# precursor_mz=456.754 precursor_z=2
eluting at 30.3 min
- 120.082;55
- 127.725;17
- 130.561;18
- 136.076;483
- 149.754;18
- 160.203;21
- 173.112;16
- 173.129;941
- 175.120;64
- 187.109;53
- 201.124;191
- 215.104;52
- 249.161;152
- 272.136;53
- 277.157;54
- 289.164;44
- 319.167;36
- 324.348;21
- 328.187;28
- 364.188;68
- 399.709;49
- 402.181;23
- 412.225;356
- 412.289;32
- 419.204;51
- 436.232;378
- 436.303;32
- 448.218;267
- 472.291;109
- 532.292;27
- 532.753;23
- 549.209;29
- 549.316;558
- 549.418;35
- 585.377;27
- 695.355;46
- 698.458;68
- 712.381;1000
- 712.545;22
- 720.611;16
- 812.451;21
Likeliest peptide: SLYLFNR
Chance of being right: 99%
Calculated monoisotopic mass: 911.4865 Da; Explained intensity: 75%; Backbone bonds with an ion: 5 of 6; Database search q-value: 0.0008; Protein match: Nitrate reductase (GFC01_04365, A0A6N7INF9); Observed mass: 911.493 Da; Residues whose order the peaks leave open: S1-L2
Interpreted peaks:
175.120	y1
289.164	y2
436.232	y3
549.316	y4
712.381	y5
201.124	b2
364.188	b3
272.136	y2-NH3
419.204	y3-NH3
532.292	y4-NH3
695.355	y5-NH3
173.129	a2
249.161	int. LY-CO
277.157	int. LY
120.082	immonium F
136.076	immonium Y

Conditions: Sampled organism(s): Desulfofundulus sp. TPOSR. Proteolysis was carried out with trypsin. For these measurements the instrument was Orbitrap Exploris 480 and fragmentation was done by HCD.